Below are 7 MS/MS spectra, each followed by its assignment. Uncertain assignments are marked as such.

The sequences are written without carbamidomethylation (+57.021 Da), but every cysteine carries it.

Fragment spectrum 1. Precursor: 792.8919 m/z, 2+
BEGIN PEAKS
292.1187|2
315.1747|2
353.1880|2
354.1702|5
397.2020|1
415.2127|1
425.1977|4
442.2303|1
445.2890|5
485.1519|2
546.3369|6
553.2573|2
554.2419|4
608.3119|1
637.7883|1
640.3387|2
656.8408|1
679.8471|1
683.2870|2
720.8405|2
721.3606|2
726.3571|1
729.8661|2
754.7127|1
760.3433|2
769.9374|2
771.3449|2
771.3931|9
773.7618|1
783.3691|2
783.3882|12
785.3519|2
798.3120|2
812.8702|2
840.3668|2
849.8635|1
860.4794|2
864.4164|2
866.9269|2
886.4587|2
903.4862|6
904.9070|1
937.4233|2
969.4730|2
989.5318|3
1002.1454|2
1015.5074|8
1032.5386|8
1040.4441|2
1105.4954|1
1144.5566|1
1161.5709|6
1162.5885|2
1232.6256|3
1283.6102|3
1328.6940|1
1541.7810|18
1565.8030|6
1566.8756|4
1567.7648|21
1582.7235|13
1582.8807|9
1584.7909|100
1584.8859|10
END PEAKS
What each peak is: b3+ +[-17.0265]-QEL at 354.1702, b4+ +A at 425.1977, b5+ +E at 554.2419, b6+ +E at 683.2870, b7+ +D at 798.3120, b9+ +EL at 1040.4441, prec+ at 1584.7909
Likeliest peptide: [-17.0265]-QELAEEDELTRIR [tentative]

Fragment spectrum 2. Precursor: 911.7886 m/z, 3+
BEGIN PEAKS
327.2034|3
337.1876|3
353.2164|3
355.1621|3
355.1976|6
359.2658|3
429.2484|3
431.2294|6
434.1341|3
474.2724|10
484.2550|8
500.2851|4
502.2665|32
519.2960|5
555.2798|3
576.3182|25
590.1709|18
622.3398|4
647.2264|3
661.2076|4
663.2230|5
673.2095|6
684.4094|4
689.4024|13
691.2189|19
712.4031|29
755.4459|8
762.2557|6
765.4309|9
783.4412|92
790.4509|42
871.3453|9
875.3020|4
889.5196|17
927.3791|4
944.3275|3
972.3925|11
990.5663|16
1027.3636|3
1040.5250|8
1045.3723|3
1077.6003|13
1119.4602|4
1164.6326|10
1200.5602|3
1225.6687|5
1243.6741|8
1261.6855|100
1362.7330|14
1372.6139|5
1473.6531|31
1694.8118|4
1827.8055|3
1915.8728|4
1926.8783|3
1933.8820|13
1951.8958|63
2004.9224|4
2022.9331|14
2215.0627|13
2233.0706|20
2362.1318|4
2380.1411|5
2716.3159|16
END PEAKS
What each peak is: -
Likeliest peptide: no confident match

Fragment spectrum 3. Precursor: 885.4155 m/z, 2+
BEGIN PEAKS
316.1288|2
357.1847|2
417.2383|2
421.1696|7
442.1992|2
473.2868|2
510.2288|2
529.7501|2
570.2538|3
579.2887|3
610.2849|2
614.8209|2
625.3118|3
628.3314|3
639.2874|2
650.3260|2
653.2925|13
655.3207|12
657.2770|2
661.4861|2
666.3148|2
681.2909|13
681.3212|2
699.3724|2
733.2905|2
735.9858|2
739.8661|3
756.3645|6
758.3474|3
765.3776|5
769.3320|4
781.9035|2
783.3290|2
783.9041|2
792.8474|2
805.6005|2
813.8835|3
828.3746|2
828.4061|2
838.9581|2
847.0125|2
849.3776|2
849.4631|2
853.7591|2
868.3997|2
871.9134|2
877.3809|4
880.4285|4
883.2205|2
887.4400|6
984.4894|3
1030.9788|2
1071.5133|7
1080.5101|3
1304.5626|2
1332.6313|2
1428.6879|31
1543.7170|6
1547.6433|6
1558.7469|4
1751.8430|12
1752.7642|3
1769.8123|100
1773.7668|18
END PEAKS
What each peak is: y5+ at 655.3207, y6+ +T at 756.3645, y8+ +VE at 984.4894, y9+ +S at 1071.5133, y11++ +PY at 666.3148, y12+ +P at 1428.6879, y13+ +D at 1543.7170, y7-NH3+ at 868.3997, b4-H2O+ at 421.1696, b6-H2O+ at 681.2909, prec+ at 1769.8123, internal PDPPY at 570.2538
Likeliest peptide: EPDPPYSVETPYGYR [fairly confident]
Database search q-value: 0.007

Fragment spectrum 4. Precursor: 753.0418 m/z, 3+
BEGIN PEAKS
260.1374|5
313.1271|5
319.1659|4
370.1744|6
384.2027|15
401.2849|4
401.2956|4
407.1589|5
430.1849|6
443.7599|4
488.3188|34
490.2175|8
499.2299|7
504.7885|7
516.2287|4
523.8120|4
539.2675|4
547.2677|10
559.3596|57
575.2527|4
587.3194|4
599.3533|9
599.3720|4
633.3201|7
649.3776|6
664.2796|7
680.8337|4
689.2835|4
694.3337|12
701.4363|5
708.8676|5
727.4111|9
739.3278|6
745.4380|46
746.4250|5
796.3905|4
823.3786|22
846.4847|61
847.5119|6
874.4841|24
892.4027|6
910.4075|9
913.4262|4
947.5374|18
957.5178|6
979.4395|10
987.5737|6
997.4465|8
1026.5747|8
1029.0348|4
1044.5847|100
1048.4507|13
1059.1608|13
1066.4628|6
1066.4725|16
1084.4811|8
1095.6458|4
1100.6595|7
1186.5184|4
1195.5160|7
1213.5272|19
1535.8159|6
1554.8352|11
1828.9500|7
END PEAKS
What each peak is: y3+ +IIR at 401.2849, y4+ +S at 488.3188, y5+ +A at 559.3596, y6+ +W at 745.4380, y7+ +T at 846.4847, y8+ +T at 947.5374, y9+ +P at 1044.5847, y10++ +E at 587.3194, b3+ +VFH at 384.2027, b4+ +Y at 547.2677, b5+ +F at 694.3337, b6+ +E at 823.3786, b7+ +S at 910.4075, b8+ +S at 997.4465, b8++ at 499.2299, b9+ +S at 1084.4811, b10+ +E at 1213.5272, y6-H2O+ at 727.4111, y9-H2O+ at 1026.5747, y13-H2O++ at 708.8676, b7-H2O+ at 892.4027, b8-H2O+ at 979.4395, b8-H2O++ at 490.2175, b9-H2O+ at 1066.4628, b10-H2O+ at 1195.5160
Likeliest peptide: VFHYFESSSEPTTWASIIR [confident]
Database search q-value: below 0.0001

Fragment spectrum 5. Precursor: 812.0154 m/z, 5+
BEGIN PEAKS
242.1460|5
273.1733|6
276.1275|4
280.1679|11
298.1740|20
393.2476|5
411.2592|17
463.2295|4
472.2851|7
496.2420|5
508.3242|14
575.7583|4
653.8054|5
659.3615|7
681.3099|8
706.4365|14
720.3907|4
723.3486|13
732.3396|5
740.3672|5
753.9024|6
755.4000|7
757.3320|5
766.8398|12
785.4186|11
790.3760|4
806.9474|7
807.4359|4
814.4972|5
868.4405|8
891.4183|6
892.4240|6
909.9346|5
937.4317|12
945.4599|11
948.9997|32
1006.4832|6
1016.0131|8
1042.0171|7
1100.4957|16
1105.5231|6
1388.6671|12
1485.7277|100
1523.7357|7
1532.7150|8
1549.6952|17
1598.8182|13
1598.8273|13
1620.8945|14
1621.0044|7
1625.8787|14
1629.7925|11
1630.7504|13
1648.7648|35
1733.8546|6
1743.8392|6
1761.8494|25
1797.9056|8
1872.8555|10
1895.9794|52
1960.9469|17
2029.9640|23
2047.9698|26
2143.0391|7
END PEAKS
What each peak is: y7+ at 891.4183, y9+ +DV at 1105.5231, y12+ +PSV at 1388.6671, y13+ +P at 1485.7277, y14+ +L at 1598.8182, y17+ +PSL at 1895.9794, b4+ at 463.2295, b12++ at 681.3099, b14+ +TS at 1549.6952, b15+ +V at 1648.7648, b16+ +L at 1761.8494, b17++ +Q at 945.4599, b18+ +A at 1960.9469, b19+ +S at 2047.9698, b15-H2O+ at 1630.7504, b16-H2O+ at 1743.8392, b19-H2O+ at 2029.9640, b20-H2O+ at 2143.0391, a3+ at 298.1740, a16+ at 1733.8546, internal IPSL at 411.2592, internal PPSVD at 496.2420, y7+ 13C at 892.4240
Likeliest peptide: DPLHTSAPEEFHTSVLQASIPSLLPPSVDVETCEKPK [fairly confident]
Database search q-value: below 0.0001

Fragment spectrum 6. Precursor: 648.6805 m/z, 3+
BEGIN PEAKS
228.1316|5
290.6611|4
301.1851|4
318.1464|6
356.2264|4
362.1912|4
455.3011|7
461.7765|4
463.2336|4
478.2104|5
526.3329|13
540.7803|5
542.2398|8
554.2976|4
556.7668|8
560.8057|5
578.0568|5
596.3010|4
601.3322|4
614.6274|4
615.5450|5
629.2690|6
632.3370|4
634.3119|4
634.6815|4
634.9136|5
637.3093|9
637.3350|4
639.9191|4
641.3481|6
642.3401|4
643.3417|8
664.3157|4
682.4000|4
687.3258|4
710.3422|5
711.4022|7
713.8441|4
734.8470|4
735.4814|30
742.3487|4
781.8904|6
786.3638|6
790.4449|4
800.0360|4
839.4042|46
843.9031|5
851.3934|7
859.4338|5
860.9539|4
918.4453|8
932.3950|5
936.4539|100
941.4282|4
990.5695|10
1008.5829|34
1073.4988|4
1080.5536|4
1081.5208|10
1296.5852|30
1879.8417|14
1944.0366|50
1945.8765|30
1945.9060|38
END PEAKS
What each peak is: y4+ at 542.2398, y5+ +S at 629.2690, y6+ +L at 742.3487, y7+ +P at 839.4042, y8+ +P at 936.4539, b3+ +KVQ at 356.2264, b4+ +V at 455.3011, b5+ +A at 526.3329, b10+ at 1008.5829, y8-H2O+ at 918.4453, b10-H2O+ at 990.5695, prec+ at 1944.0366
Likeliest peptide: KVQVAPLQGSPPLSHDDR [fairly confident]
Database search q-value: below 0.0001

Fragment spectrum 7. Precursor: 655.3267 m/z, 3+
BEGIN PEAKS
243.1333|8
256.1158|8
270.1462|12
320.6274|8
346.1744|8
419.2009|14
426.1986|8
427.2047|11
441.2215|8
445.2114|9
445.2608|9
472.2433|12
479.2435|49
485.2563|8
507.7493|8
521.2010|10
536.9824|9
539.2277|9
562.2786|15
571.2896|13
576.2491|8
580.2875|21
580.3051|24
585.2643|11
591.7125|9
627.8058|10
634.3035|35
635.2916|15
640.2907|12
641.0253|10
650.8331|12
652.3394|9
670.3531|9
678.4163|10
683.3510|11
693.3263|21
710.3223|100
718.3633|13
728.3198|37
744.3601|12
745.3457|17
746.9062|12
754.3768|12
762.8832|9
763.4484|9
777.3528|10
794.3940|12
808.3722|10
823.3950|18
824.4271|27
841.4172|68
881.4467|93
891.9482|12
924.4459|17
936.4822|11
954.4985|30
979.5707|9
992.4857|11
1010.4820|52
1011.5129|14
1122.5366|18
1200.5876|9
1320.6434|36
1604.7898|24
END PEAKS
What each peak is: y5+ at 479.2435, y6+ +T at 580.2875, y8+ +IM at 824.4271, y9+ +G at 881.4467, y9++ at 441.2215, y10+ +E at 1010.4820, y11++ +L at 562.2786, b5+ at 426.1986, b8+ +SQS at 728.3198, b9+ +L at 841.4172, b10+ +L at 954.4985, y7-H2O+ at 693.3263, y10-H2O+ at 992.4857, b8-H2O+ at 710.3223, b9-H2O+ at 823.3950, b10-H2O+ at 936.4822, b12-H2O+ at 1122.5366, internal LE at 243.1333
Likeliest peptide: SPPSGSQSLLEGIMTASSSK [fairly confident]
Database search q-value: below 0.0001

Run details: organism=Mus musculus. Proteins interacting with YBX1 were immunoprecipitated from total lysate of mouse bone marrow myeloma cells using a YBX1 antibody and identified by mass spectrometry. Experimental condition: material: bone marrow myeloma cells; treatment: immunoprecipitation with anti-YBX1 antibody; extract: YBX1 immunoprecipitate, in-gel trypsin digest. Digestion was done with trypsin. Mass spectrometer Q Exactive HF, fragmentation CID.